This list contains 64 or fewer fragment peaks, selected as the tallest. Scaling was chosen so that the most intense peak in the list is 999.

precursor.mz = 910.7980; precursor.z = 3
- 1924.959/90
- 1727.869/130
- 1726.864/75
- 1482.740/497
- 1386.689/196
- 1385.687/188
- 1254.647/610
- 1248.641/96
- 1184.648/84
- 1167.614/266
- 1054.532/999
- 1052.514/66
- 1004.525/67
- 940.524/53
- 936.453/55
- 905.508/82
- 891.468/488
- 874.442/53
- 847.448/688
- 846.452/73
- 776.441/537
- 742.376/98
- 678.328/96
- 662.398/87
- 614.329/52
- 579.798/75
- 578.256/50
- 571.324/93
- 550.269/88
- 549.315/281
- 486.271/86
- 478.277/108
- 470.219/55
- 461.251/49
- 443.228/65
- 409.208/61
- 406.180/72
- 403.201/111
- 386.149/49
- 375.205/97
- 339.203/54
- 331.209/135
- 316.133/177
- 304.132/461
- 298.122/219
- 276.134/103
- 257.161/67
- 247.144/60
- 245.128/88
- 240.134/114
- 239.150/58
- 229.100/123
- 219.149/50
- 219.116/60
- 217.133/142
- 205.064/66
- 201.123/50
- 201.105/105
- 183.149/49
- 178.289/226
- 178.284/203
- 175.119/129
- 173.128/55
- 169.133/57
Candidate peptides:
* VGM(+15.99)VFQKPTPFPMSIYDNIAFGVR - confident
Modified residues: oxidation on M3; Elemental formula: C127H192N30O33S2; Mass error: +0.4 ppm; Share of listed intensity explained: 78%; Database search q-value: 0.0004; Protein: Phosphate import ATP-binding protein PstB (pstB, P0AAH2); Residues: 93-116; Stretches of unproven order: V1-M3, P8-T9, P10-F11, G22-V23
Peaks accounted for:
- 1924.959/90 [y17]
- 1727.869/130 [y15 13C]
- 1726.864/75 [y15]
- 1482.740/497 [y13]
- 1386.689/196 [y12 13C]
- 1385.687/188 [y12]
- 1254.647/610 [y11]
- 1248.641/96 [b11]
- 1184.648/84 [b11-CH4SO]
- 1167.614/266 [y10]
- 1054.532/999 [y9]
- 1052.514/66 [n/a]
- 1004.525/67 [b9]
- 940.524/53 [b9-CH4SO]
- 936.453/55 [n/a]
- 905.508/82 [n/a]
- 891.468/488 [y8]
- 874.442/53 [y8-NH3]
- 847.448/688 [n/a]
- 846.452/73 [n/a]
- 776.441/537 [y7]
- 742.376/98 [n/a]
- 678.328/96 [b6]
- 662.398/87 [y6]
- 614.329/52 [b6-CH4SO]
- 579.798/75 [n/a]
- 578.256/50 [n/a]
- 571.324/93 [n/a]
- 550.269/88 [b5]
- 549.315/281 [y5]
- 486.271/86 [b5-CH4SO]
- 478.277/108 [y4]
- 470.219/55 [n/a]
- 461.251/49 [y4-NH3]
- 443.228/65 [internal-PTPF]
- 409.208/61 [n/a]
- 406.180/72 [n/a]
- 403.201/111 [b4]
- 386.149/49 [n/a]
- 375.205/97 [a4]
- 339.203/54 [b4-CH4SO]
- 331.209/135 [y3]
- 316.133/177 [internal-PMS]
- 304.132/461 [b3]
- 298.122/219 [internal-PMS-H2O]
- 276.134/103 [a3]
- 257.161/67 [y2-NH3]
- 247.144/60 [internal-VF]
- 245.128/88 [internal-PF]
- 240.134/114 [b3-CH4SO]
- 239.150/58 [n/a]
- 229.100/123 [internal-PM]
- 219.149/50 [internal-VF-CO]
- 219.116/60 [n/a]
- 217.133/142 [internal-PF-CO]
- 205.064/66 [internal-GM(+15.99)]
- 201.123/50 [internal-SI]
- 201.105/105 [internal-PM-CO]
- 183.149/49 [n/a]
- 178.289/226 [n/a]
- 178.284/203 [n/a]
- 175.119/129 [y1]
- 173.128/55 [internal-SI-CO]
- 169.133/57 [n/a]

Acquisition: The sample was taken from Escherichia coli. Sample conditions: run type: fraction series; strain: K12; material: affinity pull-down eluate from cell lysate; genotype: SPA-tagged nusG; treatment: anti-FLAG pull-down, bait NusG; extract: sulfo-SDA crosslinked tryptic peptides, peptide size exclusion fraction; fraction: SEC fraction 06. Protease for the digest: trypsin. What were the spectra measured on? Orbitrap Fusion Lumos.